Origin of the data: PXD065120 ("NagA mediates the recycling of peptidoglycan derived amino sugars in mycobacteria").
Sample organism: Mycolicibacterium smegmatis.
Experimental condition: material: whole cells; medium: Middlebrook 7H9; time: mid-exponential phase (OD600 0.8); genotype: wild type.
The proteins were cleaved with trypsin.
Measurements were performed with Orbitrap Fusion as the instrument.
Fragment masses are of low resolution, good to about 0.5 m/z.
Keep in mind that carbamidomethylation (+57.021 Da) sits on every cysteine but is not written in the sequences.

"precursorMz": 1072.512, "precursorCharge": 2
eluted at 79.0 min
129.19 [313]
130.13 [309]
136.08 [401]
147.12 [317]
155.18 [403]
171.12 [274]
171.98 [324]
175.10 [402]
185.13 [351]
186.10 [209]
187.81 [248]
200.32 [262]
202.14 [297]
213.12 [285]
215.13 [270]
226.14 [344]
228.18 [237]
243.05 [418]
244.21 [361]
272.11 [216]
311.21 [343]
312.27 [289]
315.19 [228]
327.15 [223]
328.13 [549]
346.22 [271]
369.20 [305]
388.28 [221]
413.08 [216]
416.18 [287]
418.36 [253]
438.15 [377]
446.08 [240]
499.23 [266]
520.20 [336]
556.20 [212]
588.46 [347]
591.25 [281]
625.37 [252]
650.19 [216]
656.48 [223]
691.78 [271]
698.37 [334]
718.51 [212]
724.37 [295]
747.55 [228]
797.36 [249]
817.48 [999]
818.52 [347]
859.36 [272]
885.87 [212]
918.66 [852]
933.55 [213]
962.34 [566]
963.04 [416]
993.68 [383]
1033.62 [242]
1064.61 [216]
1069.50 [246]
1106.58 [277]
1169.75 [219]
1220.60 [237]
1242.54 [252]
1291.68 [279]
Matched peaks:
- y9, 993.68
- y1, 147.12
- y1-H2O, 129.19
- b9, 724.37
- y12, 1291.68
- y10, 1106.58
- b2, 171.12
- a3, 200.32
- y4, 418.36
- a8, 625.37
- b3, 228.18
- y11, 1220.60
- y7, 747.55
Suggested sequence: LGGGAPSLAEANLMDAEEAAEK
ID confidence: 90%
Mods: none; Chemical formula: C89H146N24O35S; Theoretical neutral mass: 2143.0103 Da; Explained intensity: 18%; Backbone bonds with an ion: 10 of 21; Order not shown by the fragments: L1-G2, G4-A9, M14-D15, A16-E18, A19-E21